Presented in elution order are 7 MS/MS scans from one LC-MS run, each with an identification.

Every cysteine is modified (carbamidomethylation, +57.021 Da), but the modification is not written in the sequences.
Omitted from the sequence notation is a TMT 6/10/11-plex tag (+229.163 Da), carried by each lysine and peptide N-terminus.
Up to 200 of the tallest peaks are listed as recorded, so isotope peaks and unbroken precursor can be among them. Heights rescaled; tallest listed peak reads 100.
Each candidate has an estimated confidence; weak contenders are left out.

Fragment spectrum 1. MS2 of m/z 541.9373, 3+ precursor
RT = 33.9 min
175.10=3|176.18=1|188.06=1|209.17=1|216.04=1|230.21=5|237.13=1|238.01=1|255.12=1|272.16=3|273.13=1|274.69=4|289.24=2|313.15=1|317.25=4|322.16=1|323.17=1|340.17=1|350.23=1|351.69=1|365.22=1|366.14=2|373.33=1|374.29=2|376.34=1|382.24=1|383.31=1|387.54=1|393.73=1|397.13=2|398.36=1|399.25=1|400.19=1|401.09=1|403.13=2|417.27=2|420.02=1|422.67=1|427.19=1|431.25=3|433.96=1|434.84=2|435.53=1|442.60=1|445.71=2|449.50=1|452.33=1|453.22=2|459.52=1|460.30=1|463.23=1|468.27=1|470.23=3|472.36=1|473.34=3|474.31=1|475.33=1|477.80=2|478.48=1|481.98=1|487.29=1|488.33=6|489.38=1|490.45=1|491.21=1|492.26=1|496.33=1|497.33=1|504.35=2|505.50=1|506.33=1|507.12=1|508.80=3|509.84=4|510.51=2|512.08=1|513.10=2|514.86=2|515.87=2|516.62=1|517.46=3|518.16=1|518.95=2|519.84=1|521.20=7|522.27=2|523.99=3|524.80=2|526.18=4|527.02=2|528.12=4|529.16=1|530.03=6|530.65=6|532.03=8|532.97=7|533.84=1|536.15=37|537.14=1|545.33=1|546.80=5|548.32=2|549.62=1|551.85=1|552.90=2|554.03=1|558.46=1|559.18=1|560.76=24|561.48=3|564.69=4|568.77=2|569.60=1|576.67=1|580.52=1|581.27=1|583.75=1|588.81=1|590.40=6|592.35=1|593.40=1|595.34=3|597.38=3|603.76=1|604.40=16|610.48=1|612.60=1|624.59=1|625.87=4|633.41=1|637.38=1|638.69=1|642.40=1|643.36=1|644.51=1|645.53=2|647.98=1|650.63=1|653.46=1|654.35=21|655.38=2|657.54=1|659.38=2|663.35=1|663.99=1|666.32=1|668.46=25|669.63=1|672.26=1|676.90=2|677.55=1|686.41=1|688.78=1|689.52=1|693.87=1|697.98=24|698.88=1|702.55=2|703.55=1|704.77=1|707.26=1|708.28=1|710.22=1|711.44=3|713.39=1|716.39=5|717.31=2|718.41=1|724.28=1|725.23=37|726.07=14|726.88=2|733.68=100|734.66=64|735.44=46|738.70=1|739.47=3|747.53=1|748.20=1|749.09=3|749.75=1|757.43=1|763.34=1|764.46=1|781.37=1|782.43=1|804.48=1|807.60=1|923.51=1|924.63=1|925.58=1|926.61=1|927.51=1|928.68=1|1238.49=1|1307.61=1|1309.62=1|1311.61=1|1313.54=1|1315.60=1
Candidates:
1. TNSMSSSGLGSPNR (0.85)
Protein's organism: Homo sapiens
Matched peaks:
prec-H2O^3 536.15
b13^2 725.23
b12^2 668.46
b3 532.03
y5 530.03
y11^2 546.80
y1 175.10

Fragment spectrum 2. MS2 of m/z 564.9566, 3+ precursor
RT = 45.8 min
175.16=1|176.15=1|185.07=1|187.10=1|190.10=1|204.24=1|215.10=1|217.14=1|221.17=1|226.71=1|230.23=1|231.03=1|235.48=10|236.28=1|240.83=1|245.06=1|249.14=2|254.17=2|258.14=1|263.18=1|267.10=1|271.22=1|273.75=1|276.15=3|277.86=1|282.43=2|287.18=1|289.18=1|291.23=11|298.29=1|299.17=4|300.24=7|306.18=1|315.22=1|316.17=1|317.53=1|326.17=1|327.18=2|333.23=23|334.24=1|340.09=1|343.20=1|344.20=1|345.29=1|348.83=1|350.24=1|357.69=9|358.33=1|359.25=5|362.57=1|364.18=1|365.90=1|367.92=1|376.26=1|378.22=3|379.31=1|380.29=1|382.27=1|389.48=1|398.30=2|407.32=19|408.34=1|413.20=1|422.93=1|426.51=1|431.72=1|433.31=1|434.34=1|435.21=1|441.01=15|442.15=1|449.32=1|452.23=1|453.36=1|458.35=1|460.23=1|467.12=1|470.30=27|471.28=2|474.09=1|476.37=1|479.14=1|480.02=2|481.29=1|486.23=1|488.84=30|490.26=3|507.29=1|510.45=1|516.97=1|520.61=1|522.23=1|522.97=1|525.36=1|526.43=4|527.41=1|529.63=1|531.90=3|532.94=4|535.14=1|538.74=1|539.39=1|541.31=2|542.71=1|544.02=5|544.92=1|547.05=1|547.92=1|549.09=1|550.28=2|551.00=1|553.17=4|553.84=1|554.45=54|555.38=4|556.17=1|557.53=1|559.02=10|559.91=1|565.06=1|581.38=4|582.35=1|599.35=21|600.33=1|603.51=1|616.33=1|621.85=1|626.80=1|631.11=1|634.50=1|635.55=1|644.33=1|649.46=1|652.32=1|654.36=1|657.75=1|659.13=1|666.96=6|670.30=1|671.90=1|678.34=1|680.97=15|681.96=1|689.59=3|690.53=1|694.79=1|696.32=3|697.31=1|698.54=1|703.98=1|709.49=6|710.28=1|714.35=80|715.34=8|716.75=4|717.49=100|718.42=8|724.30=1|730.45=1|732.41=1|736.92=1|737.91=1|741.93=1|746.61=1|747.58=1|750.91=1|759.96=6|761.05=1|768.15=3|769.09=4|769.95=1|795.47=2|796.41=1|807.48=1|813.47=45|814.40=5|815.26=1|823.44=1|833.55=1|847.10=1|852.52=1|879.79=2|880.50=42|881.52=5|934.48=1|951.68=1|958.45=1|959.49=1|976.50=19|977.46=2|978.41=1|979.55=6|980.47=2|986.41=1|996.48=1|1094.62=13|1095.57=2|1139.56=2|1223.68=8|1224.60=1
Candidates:
1. GPGLYYVDEHGTR (0.99)
Protein's organism: Homo sapiens
Matched peaks:
b5 717.49
y6 714.35
b4 554.45
y7 813.47
b6 880.50
y8^2 488.84
y4 470.30
y3 333.23
y5 599.35
y8 976.50
y7^2 407.32
b6^2 441.01
b10^2 680.97
b8 1094.62
prec-H2O^3 559.02
y6^2 357.69
b9 1223.68
b5 13C 718.42
y6 13C 715.34
y5^2 300.24
b12^2 759.96
b7 979.55
b11^2 709.49
y7 13C 814.40
b6 13C 881.52
a4 526.43
b4 13C 555.38
y5-H2O 581.38
y6-H2O 696.32
b7^2 490.26
y2 276.15
y8 13C 977.46
y7-H2O 795.47
y7-H2O^2 398.30
y4 13C 471.28
b7 13C 980.47
b8 13C 1095.57
b9 13C 1224.60
y5 13C 600.33
y6-H2O 13C 697.31
y7-H2O 13C 796.41
y5-H2O 13C 582.35

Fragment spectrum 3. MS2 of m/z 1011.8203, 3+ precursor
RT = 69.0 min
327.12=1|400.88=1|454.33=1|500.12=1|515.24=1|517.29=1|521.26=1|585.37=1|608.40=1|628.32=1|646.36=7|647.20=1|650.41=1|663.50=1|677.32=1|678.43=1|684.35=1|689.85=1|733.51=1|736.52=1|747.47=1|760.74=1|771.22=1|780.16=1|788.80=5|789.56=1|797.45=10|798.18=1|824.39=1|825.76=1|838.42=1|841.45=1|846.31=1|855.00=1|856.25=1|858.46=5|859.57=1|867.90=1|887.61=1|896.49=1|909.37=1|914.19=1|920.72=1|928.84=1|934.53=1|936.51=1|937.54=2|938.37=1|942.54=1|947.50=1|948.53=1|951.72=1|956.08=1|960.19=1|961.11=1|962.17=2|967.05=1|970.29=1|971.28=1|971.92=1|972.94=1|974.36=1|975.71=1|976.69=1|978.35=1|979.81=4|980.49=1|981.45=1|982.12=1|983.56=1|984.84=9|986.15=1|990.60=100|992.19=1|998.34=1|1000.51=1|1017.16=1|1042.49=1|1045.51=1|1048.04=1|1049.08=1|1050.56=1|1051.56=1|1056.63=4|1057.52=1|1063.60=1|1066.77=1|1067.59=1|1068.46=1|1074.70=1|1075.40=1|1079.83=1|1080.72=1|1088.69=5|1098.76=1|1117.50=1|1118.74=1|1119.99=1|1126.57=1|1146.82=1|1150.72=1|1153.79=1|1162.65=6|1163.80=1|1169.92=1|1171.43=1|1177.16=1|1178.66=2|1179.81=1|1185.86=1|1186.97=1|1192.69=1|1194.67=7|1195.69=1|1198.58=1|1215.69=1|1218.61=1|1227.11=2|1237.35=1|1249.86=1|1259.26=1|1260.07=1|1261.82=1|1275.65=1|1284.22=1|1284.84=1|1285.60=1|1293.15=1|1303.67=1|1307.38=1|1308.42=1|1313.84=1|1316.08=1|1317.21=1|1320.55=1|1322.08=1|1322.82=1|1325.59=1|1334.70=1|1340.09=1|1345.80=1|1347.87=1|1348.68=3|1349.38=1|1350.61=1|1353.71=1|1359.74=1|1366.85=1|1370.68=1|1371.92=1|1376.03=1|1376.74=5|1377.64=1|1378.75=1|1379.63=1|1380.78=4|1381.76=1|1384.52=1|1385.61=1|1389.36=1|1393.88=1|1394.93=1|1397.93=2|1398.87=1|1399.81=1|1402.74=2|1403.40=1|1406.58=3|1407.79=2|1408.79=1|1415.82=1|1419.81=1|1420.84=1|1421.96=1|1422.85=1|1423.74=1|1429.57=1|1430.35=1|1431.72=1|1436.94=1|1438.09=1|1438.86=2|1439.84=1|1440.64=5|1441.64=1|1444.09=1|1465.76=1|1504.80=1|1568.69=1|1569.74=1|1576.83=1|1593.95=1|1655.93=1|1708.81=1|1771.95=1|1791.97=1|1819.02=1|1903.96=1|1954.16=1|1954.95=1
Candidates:
1. NGNYCVLQM[Oxidation]DQSYKPDENEVR (0.90)
Protein's organism: Homo sapiens
Matched peaks:
y11^2 797.45
y5 646.36
b16^2 1194.67
b10 1440.64
b14^2 1088.69
y7 858.46
b19^2 1380.78
b6 937.54
b10 13C 1441.64
y5 13C 647.20
y7 13C 859.57
b6 13C 938.37

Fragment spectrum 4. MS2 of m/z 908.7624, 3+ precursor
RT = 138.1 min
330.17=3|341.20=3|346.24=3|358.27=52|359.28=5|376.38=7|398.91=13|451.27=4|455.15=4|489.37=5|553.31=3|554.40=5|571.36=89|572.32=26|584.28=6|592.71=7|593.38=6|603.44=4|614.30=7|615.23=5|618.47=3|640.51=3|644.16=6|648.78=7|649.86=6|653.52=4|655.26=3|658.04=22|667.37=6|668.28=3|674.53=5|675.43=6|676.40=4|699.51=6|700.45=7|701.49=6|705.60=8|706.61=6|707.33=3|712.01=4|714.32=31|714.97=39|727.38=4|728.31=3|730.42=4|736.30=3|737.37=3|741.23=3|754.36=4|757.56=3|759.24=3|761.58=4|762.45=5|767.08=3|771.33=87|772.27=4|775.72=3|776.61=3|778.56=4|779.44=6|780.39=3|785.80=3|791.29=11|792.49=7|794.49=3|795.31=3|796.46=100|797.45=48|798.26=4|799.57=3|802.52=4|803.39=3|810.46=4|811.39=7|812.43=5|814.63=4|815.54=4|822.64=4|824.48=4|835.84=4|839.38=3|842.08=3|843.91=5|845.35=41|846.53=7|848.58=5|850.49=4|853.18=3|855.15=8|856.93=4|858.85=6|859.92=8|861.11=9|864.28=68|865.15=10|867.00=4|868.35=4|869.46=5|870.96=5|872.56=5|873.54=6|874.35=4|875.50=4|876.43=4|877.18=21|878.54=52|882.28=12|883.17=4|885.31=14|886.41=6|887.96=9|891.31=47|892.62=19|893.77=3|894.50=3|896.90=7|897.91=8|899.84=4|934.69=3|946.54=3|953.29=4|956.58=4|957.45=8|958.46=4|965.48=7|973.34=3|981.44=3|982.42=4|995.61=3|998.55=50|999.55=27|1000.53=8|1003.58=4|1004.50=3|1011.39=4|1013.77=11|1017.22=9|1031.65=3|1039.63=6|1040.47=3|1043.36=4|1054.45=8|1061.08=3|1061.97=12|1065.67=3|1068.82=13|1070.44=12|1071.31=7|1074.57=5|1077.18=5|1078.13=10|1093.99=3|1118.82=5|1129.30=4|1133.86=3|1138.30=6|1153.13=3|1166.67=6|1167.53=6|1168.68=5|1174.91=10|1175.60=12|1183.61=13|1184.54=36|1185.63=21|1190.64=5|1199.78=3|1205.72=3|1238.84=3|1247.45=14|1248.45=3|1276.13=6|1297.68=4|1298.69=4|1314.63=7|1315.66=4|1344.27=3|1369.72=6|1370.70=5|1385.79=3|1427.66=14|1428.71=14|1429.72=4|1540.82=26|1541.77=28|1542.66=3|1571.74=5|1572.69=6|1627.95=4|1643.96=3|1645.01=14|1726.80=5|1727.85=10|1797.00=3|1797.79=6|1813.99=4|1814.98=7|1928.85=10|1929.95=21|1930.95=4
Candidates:
1. QPPDSGPMCDLLWSDPQPQNGR (0.99)
Protein's organism: Homo sapiens
Matched peaks:
y7 796.46
y5 571.36
b12^2 771.33
b13^2 864.28
b1 358.27
y9 998.55
y7 13C 797.45
y10 1184.54
b11^2 714.32
b12 13C 1541.77
y9 13C 999.55
y5 13C 572.32
b12 1540.82
b10^2 658.04
y10 13C 1185.63
b11 1427.66
b20^2 1247.45
b11 13C 1428.71
b17-H2O^2 1068.82
y7^2 398.91
b16^2 1013.77
b15 1928.85
b11-H2O^2 or y12^2 705.60
y16^2 957.45
b6 811.39
b10 1314.63
b4 667.37
b8 1039.63
b1 13C 359.28
b6 13C 812.43
b13 1726.80
b10 13C 1315.66
y11 1297.68
y11 13C 1298.69
y3 346.24
b8 13C 1040.47
b4 13C 668.28

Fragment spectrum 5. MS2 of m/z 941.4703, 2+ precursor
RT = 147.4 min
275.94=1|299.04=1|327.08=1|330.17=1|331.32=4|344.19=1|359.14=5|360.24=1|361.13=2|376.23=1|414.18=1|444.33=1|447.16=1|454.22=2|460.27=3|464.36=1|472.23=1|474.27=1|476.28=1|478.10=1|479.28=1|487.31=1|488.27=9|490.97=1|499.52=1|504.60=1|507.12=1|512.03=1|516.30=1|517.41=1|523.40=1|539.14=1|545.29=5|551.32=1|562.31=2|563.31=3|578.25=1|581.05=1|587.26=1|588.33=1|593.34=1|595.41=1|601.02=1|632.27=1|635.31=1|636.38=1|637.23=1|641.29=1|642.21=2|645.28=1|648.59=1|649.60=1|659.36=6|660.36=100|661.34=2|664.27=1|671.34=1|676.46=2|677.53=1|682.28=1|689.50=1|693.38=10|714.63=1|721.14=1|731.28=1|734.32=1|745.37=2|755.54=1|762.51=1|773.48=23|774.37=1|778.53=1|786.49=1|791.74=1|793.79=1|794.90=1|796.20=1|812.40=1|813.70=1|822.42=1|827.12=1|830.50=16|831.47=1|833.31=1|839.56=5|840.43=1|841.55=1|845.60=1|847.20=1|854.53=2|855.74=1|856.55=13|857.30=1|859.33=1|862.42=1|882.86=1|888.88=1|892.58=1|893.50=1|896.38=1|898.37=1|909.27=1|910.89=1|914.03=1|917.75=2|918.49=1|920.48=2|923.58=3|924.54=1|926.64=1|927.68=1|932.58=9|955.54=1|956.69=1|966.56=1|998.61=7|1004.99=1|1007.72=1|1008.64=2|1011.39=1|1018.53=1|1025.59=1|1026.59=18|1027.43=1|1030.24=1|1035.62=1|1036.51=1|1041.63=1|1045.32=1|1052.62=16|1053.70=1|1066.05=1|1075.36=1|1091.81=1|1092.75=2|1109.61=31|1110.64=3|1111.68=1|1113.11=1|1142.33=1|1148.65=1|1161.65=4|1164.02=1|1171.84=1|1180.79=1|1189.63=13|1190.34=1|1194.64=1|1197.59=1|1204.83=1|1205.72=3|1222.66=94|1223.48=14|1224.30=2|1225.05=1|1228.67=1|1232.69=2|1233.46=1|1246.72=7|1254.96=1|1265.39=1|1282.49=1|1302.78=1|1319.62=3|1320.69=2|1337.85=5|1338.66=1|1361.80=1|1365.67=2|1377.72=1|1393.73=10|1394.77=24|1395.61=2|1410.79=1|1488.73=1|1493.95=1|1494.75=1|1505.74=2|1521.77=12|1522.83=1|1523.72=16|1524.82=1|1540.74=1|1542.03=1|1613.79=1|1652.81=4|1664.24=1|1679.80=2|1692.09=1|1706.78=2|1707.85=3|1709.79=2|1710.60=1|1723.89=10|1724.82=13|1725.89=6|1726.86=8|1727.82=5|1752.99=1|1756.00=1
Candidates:
1. EEGDLGPVYGFQWR (0.99)
Protein's organism: Homo sapiens
Matched peaks:
b4 660.36
y10 1222.66
y9 1109.61
y12 1394.77
b5 773.48
b8 1026.59
b6 830.50
y8 1052.62
y13 1523.72
y10 13C 1223.48
y6 856.55
b9 1189.63
b12 1521.77
b11 1393.73
y5 693.38
prec-H2O^2 932.58
b2 488.27
a8 998.61
b10 1246.72
y11 1337.85
b3 545.29
b1 359.14
y6-NH3 839.56
a1 331.32
a9 1161.65
b13 1707.85
a2 460.27
y11-H2O 1319.62
y9 13C 1110.64
y10-NH3 1205.72
a13 1679.80
y12 13C 1395.61
b4 13C 661.34
y13-H2O 1505.74
a5 745.37
a11 1365.67
y11-H2O 13C 1320.69
b12 13C 1522.83
b8 13C 1027.43
b5 13C 774.37
y8 13C 1053.70
y13 13C 1524.82
b6 13C 831.47
y11 13C 1338.66
y6-NH3 13C 840.43
b1 13C 360.24

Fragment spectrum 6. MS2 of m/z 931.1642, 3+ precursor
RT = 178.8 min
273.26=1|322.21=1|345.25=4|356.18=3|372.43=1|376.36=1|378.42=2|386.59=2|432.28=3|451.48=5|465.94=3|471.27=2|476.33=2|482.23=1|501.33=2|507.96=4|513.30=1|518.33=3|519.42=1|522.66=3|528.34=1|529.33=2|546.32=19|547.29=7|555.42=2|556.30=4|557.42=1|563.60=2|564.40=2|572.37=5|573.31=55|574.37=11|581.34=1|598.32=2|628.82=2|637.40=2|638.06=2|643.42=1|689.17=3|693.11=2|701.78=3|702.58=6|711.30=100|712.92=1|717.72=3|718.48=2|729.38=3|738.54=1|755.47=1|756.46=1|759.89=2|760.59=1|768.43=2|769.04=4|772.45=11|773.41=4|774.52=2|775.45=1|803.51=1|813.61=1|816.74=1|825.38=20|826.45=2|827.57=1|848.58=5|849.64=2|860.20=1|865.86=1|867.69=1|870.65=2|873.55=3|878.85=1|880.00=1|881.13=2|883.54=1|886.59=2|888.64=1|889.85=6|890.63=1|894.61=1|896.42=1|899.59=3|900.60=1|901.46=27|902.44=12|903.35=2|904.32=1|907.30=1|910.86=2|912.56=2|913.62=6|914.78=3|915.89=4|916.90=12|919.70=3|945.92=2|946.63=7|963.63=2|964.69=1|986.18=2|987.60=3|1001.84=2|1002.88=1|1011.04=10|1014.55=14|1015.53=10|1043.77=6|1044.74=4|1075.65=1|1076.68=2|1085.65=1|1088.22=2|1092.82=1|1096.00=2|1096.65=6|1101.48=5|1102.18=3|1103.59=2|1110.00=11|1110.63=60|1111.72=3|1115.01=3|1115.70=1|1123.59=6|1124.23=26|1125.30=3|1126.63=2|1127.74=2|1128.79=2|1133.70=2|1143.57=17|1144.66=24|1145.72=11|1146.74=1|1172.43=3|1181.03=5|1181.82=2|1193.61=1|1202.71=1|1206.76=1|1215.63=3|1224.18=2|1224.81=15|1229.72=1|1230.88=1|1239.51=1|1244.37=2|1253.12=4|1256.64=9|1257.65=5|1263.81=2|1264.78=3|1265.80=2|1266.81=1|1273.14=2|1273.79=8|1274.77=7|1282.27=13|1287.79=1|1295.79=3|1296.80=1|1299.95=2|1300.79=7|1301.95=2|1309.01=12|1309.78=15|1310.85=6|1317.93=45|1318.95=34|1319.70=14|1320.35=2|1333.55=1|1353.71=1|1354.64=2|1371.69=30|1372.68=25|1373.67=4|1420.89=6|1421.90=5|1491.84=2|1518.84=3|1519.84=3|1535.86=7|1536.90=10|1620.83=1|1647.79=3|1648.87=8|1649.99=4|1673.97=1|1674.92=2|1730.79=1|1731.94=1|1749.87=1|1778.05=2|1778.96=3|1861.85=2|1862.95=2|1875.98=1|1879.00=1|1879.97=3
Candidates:
1. DSNPEEIEIDFETLKPSTLR (0.99)
Protein's organism: Homo sapiens
Matched peaks:
y10^2 711.30
y5 573.31
b10 1371.69
b6 901.46
b10 13C 1372.68
y8 1144.66
y12^2 825.38
b3 546.32
b8 1143.57
b7 1014.55
b6 13C 902.44
b19^2 1309.01
b15^2 1110.00
y5 13C 574.37
b5 772.45
y8 13C 1145.72
y15^2 1011.04
b7 13C 1015.53
b9 1256.64
y9 1273.79
y9 13C 1274.77
y11 1535.86
b3 13C 547.29
y6-NH3 913.62
y7 1043.77
y17^2 1123.59
y10 1420.89
y10 13C 1421.90
b9 13C 1257.65
b5 13C 773.41
b1 345.25
y7 13C 1044.74
a3 518.33
b12 1647.79
b2 432.28
y6-NH3 13C 914.78
y5-H2O 555.42
b3-NH3 529.33
y11^2 768.43
y9^2 637.40

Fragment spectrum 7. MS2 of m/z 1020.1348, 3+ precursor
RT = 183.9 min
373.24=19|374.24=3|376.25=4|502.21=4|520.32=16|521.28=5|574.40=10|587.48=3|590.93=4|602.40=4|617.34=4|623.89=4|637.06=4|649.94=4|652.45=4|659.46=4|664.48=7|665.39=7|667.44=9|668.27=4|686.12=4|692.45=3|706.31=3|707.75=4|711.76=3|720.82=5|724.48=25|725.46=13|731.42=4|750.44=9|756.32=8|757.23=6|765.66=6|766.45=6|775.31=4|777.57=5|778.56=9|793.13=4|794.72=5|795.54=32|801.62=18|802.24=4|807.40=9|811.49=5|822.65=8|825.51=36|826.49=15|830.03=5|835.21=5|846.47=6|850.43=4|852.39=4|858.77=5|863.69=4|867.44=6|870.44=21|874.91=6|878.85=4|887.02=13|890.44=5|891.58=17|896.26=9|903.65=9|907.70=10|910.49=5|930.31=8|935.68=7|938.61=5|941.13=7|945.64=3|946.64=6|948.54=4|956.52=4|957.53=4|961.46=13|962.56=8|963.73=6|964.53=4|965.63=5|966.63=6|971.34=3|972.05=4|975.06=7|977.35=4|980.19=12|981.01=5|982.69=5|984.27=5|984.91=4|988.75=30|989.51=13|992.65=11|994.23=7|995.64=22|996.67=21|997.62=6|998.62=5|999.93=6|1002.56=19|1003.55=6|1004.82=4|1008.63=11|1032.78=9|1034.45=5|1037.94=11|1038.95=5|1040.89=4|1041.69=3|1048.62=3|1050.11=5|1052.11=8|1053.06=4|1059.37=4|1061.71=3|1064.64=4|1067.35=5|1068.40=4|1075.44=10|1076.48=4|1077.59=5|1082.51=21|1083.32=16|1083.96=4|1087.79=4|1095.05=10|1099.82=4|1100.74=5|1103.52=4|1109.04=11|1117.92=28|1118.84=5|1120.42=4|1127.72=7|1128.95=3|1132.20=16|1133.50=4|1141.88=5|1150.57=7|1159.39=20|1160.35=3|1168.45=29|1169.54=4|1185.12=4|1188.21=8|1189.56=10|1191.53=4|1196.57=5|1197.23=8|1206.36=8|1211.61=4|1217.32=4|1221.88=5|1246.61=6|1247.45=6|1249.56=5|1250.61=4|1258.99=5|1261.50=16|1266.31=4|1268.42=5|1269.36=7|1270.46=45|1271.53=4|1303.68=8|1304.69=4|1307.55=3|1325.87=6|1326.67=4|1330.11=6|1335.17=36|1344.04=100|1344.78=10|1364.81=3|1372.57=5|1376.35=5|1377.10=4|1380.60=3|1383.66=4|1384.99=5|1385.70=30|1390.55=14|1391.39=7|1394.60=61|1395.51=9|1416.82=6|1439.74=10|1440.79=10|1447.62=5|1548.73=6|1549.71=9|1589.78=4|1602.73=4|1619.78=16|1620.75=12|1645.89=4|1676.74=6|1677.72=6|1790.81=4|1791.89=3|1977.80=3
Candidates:
1. NLCNDDGGGGGGSGTAGGGWSGITGFFTPR (0.99)
Protein's organism: Homo sapiens
Matched peaks:
b27^2 1344.04
b28^2 1394.60
b26^2 1270.46
y7 825.51
b24^2 1168.45
b23^2 1117.92
y6 724.48
y9 995.64
y10 1082.51
y3 373.24
b16-H2O^2 801.62
y4 520.32
y10 13C 1083.32
b16 1619.78
y7 13C 826.49
b13 1390.55
b19-H2O^2 887.02
b6 961.46
y6 13C 725.46
b16 13C 1620.75
b20-H2O^2 980.19
y22^2 992.65
y14 13C 1440.79
b8 1075.44
b10 1189.56
y14 1439.74
b21^2 1032.78
b19^2 896.26
y5 667.44
y7-H2O 807.40
b12 1303.68
b22-H2O^2 1052.11
y15^2 756.32
b6 13C 962.56
b13 13C 1391.39
b15 1548.73
b17 13C 1677.72
b17 1676.74
b11 1246.61
b5 846.47
b14 1447.62
y4 13C 521.28
y8 938.61
b4 731.42
b12 13C 1304.69
y10-H2O 1064.64
b3 617.34
b19 1790.81
b8 13C 1076.48
y5 13C 668.27
y3 13C 374.24
b19 13C 1791.89

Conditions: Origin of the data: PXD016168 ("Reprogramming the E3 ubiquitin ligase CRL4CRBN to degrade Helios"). Sample species: Homo sapiens. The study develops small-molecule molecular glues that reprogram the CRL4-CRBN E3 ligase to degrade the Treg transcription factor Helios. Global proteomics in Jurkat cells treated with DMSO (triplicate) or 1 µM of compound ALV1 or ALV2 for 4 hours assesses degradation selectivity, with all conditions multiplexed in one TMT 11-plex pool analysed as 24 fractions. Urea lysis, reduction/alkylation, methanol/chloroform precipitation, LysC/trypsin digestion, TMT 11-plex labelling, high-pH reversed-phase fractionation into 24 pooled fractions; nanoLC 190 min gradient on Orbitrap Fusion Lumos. The enzyme used for digestion was trypsin. Instrument used: Orbitrap Fusion Lumos. Fragmentation used: CID. MS2 resolution: low (0.5 m/z tolerance).